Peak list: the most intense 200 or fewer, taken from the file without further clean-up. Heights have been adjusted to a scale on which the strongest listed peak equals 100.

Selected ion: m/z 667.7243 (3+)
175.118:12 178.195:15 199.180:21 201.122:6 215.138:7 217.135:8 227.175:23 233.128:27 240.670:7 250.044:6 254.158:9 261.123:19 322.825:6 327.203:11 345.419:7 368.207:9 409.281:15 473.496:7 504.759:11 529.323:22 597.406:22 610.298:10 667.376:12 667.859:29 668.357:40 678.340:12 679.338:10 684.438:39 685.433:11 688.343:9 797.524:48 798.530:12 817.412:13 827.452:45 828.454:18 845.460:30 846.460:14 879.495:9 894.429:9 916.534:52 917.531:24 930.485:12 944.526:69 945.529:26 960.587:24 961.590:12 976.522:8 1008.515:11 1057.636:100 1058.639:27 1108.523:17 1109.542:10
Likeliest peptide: RPNPPPVSVPYLSPLVLR
Probability: 0.99
Molecular formula: C94H153N25O23; Error: -3.0 ppm; Share of listed intensity explained: 64%; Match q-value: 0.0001; Protein match: DENN domain-containing protein 4C (DENND4C, Q5VZ89); Residues: 1677-1694; Protein's organism: Homo sapiens
Annotation: 175.118 [y1]; 201.122 [internal-LS]; 233.128 [b4++]; 254.158 [b2]; 261.123 [internal-PY]; 368.207 [b3]; 529.323 [y9++]; 597.406 [y5]; 684.438 [y6]; 797.524 [y7]; 798.530 [y7 M+1]; 827.452 [b8-H2O]; 828.454 [b8-H2O M+1]; 845.460 [b8]; 846.460 [b8 M+1]; 916.534 [a9]; 917.531 [a9 M+1]; 944.526 [b9]; 945.529 [b9 M+1]; 960.587 [y8]; 961.590 [y8 M+1]; 1057.636 [y9]; 1058.639 [y9 M+1]

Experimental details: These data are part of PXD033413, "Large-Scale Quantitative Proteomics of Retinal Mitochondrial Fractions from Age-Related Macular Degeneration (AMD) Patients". Organism: Homo sapiens. Sample conditions: material: retinal pigment epithelium, organelle-enriched fraction; clinical group: no AMD (Minnesota Grading System stage 1). The sample was digested using trypsin. Measured on Orbitrap Fusion Lumos.